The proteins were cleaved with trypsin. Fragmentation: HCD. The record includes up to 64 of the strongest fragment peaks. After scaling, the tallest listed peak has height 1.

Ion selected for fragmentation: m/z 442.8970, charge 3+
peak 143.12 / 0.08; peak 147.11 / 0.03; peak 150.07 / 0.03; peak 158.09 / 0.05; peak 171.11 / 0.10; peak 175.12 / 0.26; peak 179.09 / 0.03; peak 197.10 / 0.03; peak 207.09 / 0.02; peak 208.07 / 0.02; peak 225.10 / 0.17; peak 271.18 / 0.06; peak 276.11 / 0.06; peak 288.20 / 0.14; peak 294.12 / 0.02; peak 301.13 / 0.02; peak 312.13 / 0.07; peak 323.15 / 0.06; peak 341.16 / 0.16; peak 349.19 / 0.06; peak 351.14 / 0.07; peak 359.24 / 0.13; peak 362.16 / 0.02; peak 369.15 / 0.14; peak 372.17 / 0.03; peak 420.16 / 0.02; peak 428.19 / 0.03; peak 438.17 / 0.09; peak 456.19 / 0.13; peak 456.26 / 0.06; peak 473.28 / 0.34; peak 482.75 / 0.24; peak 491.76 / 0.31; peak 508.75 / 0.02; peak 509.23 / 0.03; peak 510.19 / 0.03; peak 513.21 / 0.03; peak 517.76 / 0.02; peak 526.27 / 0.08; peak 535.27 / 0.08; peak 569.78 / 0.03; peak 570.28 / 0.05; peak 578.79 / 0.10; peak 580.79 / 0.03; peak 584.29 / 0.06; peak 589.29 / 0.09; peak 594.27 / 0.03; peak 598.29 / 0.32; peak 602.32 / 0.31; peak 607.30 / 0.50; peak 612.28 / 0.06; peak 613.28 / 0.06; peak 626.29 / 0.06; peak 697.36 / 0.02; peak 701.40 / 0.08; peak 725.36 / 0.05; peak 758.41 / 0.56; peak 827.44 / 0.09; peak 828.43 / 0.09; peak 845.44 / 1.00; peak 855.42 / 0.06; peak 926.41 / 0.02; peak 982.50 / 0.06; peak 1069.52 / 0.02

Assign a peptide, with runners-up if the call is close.
LGSSHSGVENALR
Certainty: secure

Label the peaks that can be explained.
175.12 -> y1, 288.20 -> y2, 359.24 -> y3, 473.28 -> y4, 602.32 -> y5, 701.40 -> y6, 758.41 -> y7, 845.44 -> y8, 982.50 -> y9, 491.76 -> y9++, 535.27 -> y10++, 578.79 -> y11++, 607.30 -> y12++, 171.11 -> b2, 626.29 -> b7, 725.36 -> b8, 158.09 -> y1-NH3, 271.18 -> y2-NH3, 456.26 -> y4-NH3, 827.44 -> y8-H2O, 828.43 -> y8-NH3, 482.75 -> y9-H2O++, 526.27 -> y10-H2O++, 569.78 -> y11-H2O++, 570.28 -> y11-NH3++, 598.29 -> y12-H2O++, 143.12 -> a2, 697.36 -> a8, 197.10 -> SH-CO internal, 207.09 -> SH-H2O internal, 225.10 -> SH internal, 294.12 -> SSH-H2O internal, 312.13 -> SSH internal, 369.15 -> GSSH internal

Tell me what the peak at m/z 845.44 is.
Peak at m/z 845.44, assigned y8: the last 8 residues (SGVENALR), charge 1+.

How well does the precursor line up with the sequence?
The computed m/z is 442.8969; the error is therefore +0.3 ppm.

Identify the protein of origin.
Uncharacterized protein (B9G79_15255, A0A1Z3NBL8, Bdellovibrio bacteriovorus), residues 72 to 84.